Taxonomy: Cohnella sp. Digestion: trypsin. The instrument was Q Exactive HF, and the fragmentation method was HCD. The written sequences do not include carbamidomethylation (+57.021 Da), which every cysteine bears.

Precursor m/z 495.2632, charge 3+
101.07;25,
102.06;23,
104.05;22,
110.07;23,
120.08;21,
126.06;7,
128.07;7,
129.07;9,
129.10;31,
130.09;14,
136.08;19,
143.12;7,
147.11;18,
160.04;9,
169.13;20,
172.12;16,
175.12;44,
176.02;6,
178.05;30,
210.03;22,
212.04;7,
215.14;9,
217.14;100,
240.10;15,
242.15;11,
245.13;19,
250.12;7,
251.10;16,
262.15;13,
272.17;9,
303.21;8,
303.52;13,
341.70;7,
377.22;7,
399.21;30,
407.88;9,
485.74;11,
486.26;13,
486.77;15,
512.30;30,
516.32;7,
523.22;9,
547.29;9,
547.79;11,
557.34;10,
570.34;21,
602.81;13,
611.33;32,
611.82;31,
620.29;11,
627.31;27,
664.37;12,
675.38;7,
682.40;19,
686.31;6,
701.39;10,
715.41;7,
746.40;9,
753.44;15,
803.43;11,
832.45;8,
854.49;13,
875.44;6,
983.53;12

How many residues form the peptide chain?
13 residues long.

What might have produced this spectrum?
MIQQETAAVIHSR
Confidence: 99%

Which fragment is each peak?
  101.07 Imm-Q
  102.06 Imm-E
  104.05 Imm-M
  110.07 Imm-H
  175.12 y1
  217.14 a2
  242.15 internal IQ
  245.13 b2
  262.15 y2
  341.70 y6(2+)
  377.22 y7(2+)
  399.21 y3
  512.30 y4
  547.29 y10-H2O(2+)
  547.79 y10-NH3(2+)
  602.81 b11-H2O(2+)
  611.33 y11-H2O(2+)
  611.82 b11(2+)
  682.40 y6
  753.44 y7
  854.49 y8
  983.53 y9

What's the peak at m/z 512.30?
The signal at m/z 512.30 is annotated y4: the last 4 residues (IHSR), charge 1+.

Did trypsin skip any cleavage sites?
Zero missed sites.